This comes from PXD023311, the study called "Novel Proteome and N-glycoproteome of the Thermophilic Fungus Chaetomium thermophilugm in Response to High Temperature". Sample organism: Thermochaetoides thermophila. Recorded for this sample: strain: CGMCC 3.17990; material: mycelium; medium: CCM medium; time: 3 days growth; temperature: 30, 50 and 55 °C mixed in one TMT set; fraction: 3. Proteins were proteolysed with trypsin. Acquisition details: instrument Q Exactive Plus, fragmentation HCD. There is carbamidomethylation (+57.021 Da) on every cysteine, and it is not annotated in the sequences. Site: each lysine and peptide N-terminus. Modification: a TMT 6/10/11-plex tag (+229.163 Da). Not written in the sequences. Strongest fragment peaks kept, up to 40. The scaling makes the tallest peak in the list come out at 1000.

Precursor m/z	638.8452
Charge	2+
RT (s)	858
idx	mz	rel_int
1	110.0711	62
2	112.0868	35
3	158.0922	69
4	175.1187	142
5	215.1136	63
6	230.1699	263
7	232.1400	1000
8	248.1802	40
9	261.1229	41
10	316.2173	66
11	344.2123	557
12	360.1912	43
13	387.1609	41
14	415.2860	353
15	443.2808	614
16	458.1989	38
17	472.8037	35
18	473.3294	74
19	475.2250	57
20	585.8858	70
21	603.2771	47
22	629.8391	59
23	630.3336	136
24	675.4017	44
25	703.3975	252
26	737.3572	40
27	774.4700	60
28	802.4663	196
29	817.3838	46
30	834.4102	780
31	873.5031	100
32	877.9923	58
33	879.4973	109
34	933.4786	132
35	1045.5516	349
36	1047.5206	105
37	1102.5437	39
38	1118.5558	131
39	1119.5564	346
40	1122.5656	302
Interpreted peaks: 175.1187 y1, 232.1400 y2, 475.2250 y5, 737.3572 y7, 834.4102 y8, 933.4786 y9, 344.2123 b1, 443.2808 b2, 703.3975 b4, 802.4663 b5, 873.5031 b6, 1045.5516 b8, 158.0922 y1-NH3, 215.1136 y2-NH3, 387.1609 y4-NH3, 458.1989 y5-NH3, 817.3838 y8-NH3, 316.2173 a1, 415.2860 a2, 675.4017 a4, 774.4700 a5, 629.8391 prec-H2O 2+, 630.3336 prec-NH3 2+, 261.1229 int(PY), 360.1912 int(VPY), 603.2771 int(PYVAGD), 112.0868 R-NH3 immonium, 230.1699 tag ion
Best match: NVPYVAGDGR (99%)
Modified residues: only the fixed ones
Elemental formula: C53[13C]4H90N15[15N]O17
Calculated monoisotopic mass: 1275.6774 Da
Error: -1.2 ppm
Explained intensity: 80%
Backbone bonds with an ion: 8 of 9
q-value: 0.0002
Protein: Gamma subunit-like protein (CTHT_0045210, G0S9B3)
Location: 246-255
Species: Chaetomium thermophilum
Observed mass: 1275.676 Da